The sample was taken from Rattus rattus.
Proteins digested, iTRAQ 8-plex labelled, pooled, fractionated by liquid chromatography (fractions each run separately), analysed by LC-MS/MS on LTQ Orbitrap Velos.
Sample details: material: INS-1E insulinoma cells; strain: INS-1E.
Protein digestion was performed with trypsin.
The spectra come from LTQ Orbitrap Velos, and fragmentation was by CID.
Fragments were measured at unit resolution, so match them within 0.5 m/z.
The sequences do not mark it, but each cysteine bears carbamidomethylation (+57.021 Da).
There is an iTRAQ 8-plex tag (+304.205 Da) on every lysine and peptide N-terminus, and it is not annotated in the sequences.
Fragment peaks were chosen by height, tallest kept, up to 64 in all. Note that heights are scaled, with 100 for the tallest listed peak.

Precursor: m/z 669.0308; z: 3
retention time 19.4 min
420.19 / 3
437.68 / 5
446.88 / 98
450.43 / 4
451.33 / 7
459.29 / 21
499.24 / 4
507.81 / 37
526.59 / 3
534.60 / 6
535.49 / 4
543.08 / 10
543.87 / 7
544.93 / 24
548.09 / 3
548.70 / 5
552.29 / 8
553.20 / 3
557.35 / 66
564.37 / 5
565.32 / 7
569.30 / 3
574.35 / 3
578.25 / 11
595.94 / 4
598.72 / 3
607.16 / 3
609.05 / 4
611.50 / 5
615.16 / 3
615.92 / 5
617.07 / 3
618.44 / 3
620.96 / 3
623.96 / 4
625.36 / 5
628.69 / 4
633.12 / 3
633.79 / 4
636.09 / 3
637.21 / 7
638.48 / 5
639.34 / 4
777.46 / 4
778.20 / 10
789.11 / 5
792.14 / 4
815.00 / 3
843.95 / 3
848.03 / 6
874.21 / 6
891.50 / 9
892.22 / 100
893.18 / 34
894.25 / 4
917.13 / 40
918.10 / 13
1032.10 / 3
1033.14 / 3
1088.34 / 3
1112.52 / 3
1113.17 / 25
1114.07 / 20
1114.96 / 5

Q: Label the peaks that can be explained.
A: [(552.29, "y2"), (892.22, "y5"), (446.88, "y5(2+)"), (1088.34, "y7"), (544.93, "y7(2+)"), (578.25, "b3"), (789.11, "b5"), (917.13, "b6"), (459.29, "b6(2+)"), (507.81, "b7(2+)"), (1113.17, "b8"), (557.35, "b8(2+)"), (778.20, "y4-NH3 or b12(2+)"), (553.20, "y2 isotope"), (893.18, "y5 isotope"), (918.10, "b6 isotope"), (1114.07, "b8 isotope")]

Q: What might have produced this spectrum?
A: TGDPNQPVPQDTK - 0.99

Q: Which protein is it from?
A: Neuroligin-1 (Nlgn1, Q62765, Rattus norvegicus), residues 569 to 581; number of other genes with the same peptide: 1.

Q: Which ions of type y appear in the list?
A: y2, y5 and y7.

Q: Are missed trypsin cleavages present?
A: Missed sites: 0.

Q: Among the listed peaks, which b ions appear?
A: b3, b5, b6, b7 and b8.